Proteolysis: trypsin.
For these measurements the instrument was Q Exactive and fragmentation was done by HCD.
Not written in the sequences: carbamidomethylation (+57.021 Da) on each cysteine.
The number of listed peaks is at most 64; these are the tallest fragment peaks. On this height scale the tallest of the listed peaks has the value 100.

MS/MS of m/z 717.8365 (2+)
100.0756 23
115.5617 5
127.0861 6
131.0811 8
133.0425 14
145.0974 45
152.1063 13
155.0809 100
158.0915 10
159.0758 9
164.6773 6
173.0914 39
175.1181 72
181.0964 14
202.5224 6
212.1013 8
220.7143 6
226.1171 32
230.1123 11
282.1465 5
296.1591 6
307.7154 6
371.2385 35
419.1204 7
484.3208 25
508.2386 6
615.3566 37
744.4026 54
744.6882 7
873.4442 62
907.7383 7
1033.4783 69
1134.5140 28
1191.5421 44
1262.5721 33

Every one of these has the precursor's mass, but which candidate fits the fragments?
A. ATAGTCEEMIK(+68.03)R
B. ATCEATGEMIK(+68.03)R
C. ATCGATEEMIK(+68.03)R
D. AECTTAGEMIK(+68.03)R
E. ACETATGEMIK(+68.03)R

Select A (ATAGTCEEMIK(+68.03)R). Tally of matched b and y ions: 11 for A, 7 for B, 8 for C, 5 for D and 5 for E.

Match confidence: strong, 90%
Assignments:
131.0811  internal GT-CO
133.0425  C(cam) immonium
145.0974  a2
155.0809  b2-H2O
158.0915  y1-NH3
159.0758  internal GT
173.0914  b2
175.1181  y1
212.1013  internal TAG-H2O
226.1171  b3-H2O
230.1123  internal TAG
371.2385  y2
419.1204  internal CEE
484.3208  y3
508.2386  y7-H2O 2+
615.3566  y4
744.4026  y5
873.4442  y6
1033.4783  y7
1134.5140  y8
1191.5421  y9
1262.5721  y10